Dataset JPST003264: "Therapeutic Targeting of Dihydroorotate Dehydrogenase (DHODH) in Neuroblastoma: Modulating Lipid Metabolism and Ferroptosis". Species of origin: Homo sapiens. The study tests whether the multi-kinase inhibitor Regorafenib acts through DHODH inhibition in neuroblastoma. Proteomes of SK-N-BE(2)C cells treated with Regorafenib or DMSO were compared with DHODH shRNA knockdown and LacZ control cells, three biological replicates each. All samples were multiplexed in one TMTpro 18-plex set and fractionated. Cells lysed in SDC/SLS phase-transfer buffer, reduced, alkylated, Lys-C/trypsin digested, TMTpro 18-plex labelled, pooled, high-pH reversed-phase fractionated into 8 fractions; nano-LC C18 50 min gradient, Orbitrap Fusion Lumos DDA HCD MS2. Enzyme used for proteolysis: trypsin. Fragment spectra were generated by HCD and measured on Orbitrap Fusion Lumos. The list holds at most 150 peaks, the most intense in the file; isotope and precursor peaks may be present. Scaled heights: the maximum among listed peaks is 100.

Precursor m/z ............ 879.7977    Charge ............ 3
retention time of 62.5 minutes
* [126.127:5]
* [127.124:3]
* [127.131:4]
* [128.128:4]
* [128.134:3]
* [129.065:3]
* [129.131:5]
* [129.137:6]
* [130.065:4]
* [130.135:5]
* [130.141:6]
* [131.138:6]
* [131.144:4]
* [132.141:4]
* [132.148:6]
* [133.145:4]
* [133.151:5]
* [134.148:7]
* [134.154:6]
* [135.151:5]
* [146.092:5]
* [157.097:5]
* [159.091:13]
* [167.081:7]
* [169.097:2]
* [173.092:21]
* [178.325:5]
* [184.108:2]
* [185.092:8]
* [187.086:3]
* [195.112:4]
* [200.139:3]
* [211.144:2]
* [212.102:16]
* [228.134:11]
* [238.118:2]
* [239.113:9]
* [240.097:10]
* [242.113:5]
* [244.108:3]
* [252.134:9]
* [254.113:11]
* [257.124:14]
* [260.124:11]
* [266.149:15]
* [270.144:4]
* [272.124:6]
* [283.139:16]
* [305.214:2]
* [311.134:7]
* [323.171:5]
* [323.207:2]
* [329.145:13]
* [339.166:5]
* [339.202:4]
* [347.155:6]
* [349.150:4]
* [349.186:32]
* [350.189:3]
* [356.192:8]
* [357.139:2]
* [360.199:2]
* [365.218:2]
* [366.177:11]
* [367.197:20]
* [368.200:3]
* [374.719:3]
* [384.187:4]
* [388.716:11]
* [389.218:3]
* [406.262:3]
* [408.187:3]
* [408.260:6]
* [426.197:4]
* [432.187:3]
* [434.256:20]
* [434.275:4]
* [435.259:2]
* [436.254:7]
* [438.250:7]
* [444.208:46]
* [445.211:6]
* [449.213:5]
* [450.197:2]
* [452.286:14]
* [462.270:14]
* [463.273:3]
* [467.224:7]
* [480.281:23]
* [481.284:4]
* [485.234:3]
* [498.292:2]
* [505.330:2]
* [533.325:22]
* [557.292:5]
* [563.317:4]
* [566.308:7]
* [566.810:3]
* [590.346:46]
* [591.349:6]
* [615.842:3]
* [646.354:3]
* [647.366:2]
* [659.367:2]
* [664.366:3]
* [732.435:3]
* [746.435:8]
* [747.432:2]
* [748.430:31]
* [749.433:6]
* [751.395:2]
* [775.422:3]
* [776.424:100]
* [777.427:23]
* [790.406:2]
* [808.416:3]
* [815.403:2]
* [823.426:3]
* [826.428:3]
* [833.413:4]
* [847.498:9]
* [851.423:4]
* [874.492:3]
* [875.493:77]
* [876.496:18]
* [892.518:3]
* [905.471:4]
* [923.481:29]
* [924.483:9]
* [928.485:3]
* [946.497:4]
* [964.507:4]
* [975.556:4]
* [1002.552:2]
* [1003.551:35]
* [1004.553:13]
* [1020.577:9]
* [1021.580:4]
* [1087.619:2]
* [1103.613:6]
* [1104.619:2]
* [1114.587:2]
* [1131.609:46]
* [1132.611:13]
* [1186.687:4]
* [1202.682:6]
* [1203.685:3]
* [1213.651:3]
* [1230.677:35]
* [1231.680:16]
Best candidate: (tmtpro)-EVGWVQQVPNATTPPATLPSSGP (99%)
Modified residues: a TMTpro tag on the N-terminus
Molecular formula: C112[13C]7H186N28[15N]2O37
Precursor mass error: -2.2 ppm
Intensity explained: 77%
Backbone bonds with an ion: 15 of 22
Organism: Homo sapiens
Stretches of unproven order: P9-T13, P15-T17, G22-P23
Interpreted peaks: reporter ion at 126.127, reporter ion at 127.124, reporter ion at 127.131, reporter ion at 128.128, reporter ion at 128.134, reporter ion at 129.131, reporter ion at 129.137, reporter ion at 130.135, reporter ion at 130.141, reporter ion at 131.138, reporter ion at 131.144, reporter ion at 132.141, reporter ion at 132.148, reporter ion at 133.145, reporter ion at 133.151, reporter ion at 134.148, reporter ion at 134.154, reporter ion at 135.151, internal-VG at 157.097, imm W at 159.091, internal-PS-H2O at 167.081, internal-PA at 169.097, y2 at 173.092, internal-PN-CO at 184.108, internal-PS at 185.092, internal-PP at 195.112, internal-VQ-CO at 200.139, internal-LP at 211.144, internal-PN at 212.102, internal-VQ at 228.134, y3-H2O at 242.113, internal-GW at 244.108, internal-PAT-H2O at 252.134, internal-PSS-H2O at 254.113, internal-QQ at 257.124, y3 at 260.124, internal-PPA at 266.149, internal-PAT at 270.144, internal-PSS at 272.124, internal-PNA at 283.139, intact tag at 305.214, y4-H2O at 329.145, y4 at 347.155, internal-VQQ at 356.192, internal-TPPA at 367.197, internal-TPPA isotope at 368.200, internal-PNAT at 384.187, a1 at 406.262, y5-H2O at 426.197, b1 at 434.256, b1 isotope at 435.259, y5 at 444.208, y5 isotope at 445.211, internal-PPATL at 480.281, internal-PPATL isotope at 481.284, internal-PNATT at 485.234, a2 at 505.330, b2 at 533.325, y6 at 557.292, b3 at 590.346, b3 isotope at 591.349, a4 at 748.430, a4 isotope at 749.433, b4 at 776.424, b4 isotope at 777.427, y9-H2O at 808.416, y9 at 826.428, a5 at 847.498, b5 at 875.493, b5 isotope at 876.496, y10-H2O at 905.471, y10 at 923.481, y10 isotope at 924.483, a6 at 975.556, b6 at 1003.551, b6 isotope at 1004.553, a7 at 1103.613, a7 isotope at 1104.619, b7-NH3 at 1114.587, b7 at 1131.609, b7 isotope at 1132.611, a8 at 1202.682, a8 isotope at 1203.685, b8-NH3 at 1213.651, b8 at 1230.677, b8 isotope at 1231.680